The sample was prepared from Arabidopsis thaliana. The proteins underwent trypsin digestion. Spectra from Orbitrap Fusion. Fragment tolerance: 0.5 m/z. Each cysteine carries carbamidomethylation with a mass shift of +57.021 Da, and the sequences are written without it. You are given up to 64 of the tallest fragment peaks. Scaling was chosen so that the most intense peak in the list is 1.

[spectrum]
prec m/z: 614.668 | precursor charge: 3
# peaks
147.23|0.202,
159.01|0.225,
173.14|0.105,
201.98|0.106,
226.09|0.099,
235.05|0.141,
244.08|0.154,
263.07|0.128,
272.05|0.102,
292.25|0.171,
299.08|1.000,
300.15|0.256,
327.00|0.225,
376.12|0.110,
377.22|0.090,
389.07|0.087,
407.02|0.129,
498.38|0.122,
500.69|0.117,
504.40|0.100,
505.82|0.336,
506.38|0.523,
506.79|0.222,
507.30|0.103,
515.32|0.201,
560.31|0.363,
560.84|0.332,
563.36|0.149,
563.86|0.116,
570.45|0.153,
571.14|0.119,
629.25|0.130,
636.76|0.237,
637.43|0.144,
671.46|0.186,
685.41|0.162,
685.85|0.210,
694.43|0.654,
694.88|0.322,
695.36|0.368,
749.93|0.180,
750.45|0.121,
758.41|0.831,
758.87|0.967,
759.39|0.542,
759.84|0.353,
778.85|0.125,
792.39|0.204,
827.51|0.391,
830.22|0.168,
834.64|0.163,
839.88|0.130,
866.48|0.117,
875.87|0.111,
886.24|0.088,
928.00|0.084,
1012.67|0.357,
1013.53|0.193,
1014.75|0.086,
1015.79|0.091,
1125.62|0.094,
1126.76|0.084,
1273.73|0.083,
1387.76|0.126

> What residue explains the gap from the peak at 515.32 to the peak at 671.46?
The difference is 156.14, which corresponds to arginine (R), residue mass 156.10.

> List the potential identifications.
YYKDFLGQGVRPSALK - confident, 99%

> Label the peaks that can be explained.
147.23 [y1] | 299.08 [a2] | 376.12 [y11^3+] | 506.38 [y14^3+ or y10^2+] | 515.32 [y5] | 563.36 [y11^2+] | 636.76 [y12^2+] | 671.46 [y6] | 685.41 [y13-H2O^2+] | 694.43 [y13^2+] | 758.87 [y14^2+] | 792.39 [b14^2+] | 827.51 [y8] | 1012.67 [y10] | 1013.53 [y10 isotope] | 1125.62 [y11] | 1126.76 [y11 isotope] | 1387.76 [y13]

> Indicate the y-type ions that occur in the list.
y1, y5, y6, y8, y10, y11, y12, y13 and y14.

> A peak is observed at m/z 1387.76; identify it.
The signal at m/z 1387.76 corresponds to y13, namely the last 13 residues (DFLGQGVRPSALK), charge 1+.